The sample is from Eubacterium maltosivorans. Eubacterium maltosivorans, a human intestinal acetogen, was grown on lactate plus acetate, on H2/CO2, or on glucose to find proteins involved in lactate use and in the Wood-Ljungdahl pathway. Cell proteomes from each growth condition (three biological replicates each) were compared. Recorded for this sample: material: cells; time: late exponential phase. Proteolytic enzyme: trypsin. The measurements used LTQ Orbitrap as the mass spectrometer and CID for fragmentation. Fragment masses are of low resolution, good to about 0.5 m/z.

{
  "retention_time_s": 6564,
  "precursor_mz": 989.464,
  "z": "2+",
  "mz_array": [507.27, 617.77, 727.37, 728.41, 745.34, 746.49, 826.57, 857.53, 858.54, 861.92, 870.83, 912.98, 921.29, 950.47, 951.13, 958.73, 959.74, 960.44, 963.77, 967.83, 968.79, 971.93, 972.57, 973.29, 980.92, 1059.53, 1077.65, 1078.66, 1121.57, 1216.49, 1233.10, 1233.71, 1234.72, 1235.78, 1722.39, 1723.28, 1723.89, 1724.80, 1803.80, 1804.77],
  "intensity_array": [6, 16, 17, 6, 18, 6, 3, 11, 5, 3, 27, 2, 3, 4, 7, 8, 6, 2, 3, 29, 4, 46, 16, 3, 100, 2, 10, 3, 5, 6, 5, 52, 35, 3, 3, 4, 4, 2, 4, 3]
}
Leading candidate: HTPFFDGYRPQFYFR (very likely, 90%)
Molecular formula: C97H124N24O22
Theoretical neutral mass: 1976.9322 Da
Explained intensity: 64%
Backbone bonds with an ion: 6 of 14
Protein match: Elongation factor Tu (tuf, A0A2A5TGZ6)
Residues: 322-336
Explained peaks: {"y7 2+": 507.27, "y9 2+": 617.77, "b6-H2O": 727.37, "b6-H2O iso1": 728.41, "b6": 745.34, "b6 iso1": 746.49, "y6": 857.53, "y6 iso1": 858.54, "y13 2+": 870.83, "y14 2+": 921.29, "precursor-H2O 2+": 980.92, "b9": 1121.57, "y9": 1233.71, "y9 iso1": 1234.72, "b14": 1803.80, "b14 iso1": 1804.77}